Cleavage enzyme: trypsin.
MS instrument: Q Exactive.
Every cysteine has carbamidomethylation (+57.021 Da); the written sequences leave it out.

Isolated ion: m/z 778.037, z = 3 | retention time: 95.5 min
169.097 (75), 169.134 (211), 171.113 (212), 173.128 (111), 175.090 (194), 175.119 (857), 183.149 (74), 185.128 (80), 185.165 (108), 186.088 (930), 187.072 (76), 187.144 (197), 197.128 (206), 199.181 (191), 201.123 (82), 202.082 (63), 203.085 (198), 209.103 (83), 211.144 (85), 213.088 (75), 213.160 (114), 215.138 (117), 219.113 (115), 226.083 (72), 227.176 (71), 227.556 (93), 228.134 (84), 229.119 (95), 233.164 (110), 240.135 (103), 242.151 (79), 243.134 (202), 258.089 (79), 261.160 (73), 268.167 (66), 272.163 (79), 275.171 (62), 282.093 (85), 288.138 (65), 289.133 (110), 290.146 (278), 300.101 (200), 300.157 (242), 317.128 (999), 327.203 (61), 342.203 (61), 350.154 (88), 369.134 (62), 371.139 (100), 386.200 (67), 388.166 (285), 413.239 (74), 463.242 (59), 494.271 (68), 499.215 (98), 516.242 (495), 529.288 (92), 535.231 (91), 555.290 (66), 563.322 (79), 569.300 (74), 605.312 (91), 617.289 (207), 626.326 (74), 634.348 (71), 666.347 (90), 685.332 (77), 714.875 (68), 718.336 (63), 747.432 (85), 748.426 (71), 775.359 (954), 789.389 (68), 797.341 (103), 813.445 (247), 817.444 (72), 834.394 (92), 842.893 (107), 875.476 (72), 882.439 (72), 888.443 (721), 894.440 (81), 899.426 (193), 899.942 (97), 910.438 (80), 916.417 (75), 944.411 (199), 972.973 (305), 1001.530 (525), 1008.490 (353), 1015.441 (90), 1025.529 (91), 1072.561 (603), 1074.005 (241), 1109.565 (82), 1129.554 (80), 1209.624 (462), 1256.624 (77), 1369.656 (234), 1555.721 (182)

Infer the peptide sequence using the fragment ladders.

The neutral mass calculated from the precursor m/z 778.037 and charge 3+ is 2331.089 Da.

The y series is read from the C-terminus and starts from water plus a proton (19.018):
y1 175.119: +156.101 = R
y2 290.146: +115.027 = D
y4 516.242: +226.096 = a gap that may be E + P (this step gives no order)
y5 617.289: +101.047 = T
y6 718.336: +101.047 = T
y7 775.359: +57.023 = G
y8 888.443: +113.084 = L/I
y9 1001.530: +113.087 = L/I
y10 1072.561: +71.031 = A
y11 1209.624: +137.063 = H
y12 1369.656: +160.032 = C(+57.02)
y13 1555.721: +186.065 = W
From the last y ion to the whole peptide (MH+): 776.38 = an unresolved gap

b fragments, read from the N-terminus, starting with one proton (1.007):
b2 186.088: +185.081 = a gap that may be A + N, or G + Q (this step gives no order)
b3 317.128: +131.040 = M
b4 388.166: +71.038 = A
b5 535.231: +147.065 = F

The complement of y 1555.721 lies 242.15 from b 535.231: a gap that may be K + N (this step gives no order)

Together the steps give <185.081>MAF<242.15>WCHALLGTT<226.096>DR, with each open stretch written as its mass. L stands for leucine or isoleucine, which have the same mass.

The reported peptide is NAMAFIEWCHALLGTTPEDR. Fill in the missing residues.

185.081 = NA (calculated 185.080)
242.15 = IE (calculated 242.127)
226.096 = PE (calculated 226.095)
Peptide mass: 2331.078 Da (calculated).

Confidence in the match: 0.99
Matched peaks: 317.128 b3+, 775.359 y7+, 186.088 b2+, 175.119 y1+, 888.443 y8+, 1072.561 y10+, 1001.530 y9+, 516.242 y4+, 1209.624 y11+, 1008.490 y17++, 972.973 y16++, 388.166 b4+, 290.146 y2+, 300.157 int. TTP, 1074.005 y18++, 1369.656 y12+, 171.113 int. LG, 617.289 y5+, 243.134 int. IE, 300.101 b3-NH3+, 203.085 int. AM, 175.090 int. AM-CO, 899.426 y15++, 199.181 int. LL-CO, 1555.721 y13+, 215.138 int. IE-CO, 219.113 int. AF, 233.164 int. FI-CO, 289.133 a3+, 842.893 y14++, 371.139 b4-NH3+, 499.215 y4-NH3+, 605.312 y11++, 535.231 b5+, 350.154 int. MAF, 209.103 int. HA, 185.128 int. AL, 272.163 int. LGT, 685.332 y12++, 261.160 int. FI, 227.176 int. LL, 718.336 y6+, 369.134 int. CHA